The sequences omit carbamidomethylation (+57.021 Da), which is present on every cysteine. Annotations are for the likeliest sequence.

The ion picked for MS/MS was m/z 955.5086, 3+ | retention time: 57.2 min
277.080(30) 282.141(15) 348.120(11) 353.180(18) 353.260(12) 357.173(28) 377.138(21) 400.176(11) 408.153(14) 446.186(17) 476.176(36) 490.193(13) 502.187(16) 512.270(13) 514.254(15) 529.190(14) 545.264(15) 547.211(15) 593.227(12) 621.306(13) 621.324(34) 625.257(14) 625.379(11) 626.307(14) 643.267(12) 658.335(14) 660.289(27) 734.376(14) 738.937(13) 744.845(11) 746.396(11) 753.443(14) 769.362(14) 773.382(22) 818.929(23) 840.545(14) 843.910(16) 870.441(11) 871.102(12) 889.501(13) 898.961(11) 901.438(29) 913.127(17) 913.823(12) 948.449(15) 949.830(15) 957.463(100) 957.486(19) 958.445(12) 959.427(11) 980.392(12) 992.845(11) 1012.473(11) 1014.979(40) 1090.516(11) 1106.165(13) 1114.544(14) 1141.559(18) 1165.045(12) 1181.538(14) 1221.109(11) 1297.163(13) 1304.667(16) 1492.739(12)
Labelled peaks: y8-18 (957.463); y17(2+) (901.438); y25(2+) (1304.667); y10(2+) (545.264); parent-17(3+) (949.830); y21(2+) (1114.544); y8-17 (958.445); y14(2+) (744.845)
Likeliest peptide: KKPALVSIPEDVVQAEAGGMHTVCLSK 60%; LCCVQSPVPSQVVNVRTIGQPTRLR 10%
The fragments do not clearly separate these candidates.

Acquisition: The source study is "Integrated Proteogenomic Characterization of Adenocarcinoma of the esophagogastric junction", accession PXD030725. Sample organism: Homo sapiens. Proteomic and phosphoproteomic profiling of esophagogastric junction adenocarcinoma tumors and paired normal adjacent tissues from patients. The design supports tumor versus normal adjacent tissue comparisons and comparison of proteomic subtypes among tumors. Recorded for this sample: material: esophagogastric junction tissue. Proteolysis: trypsin. Data acquired on autoflex.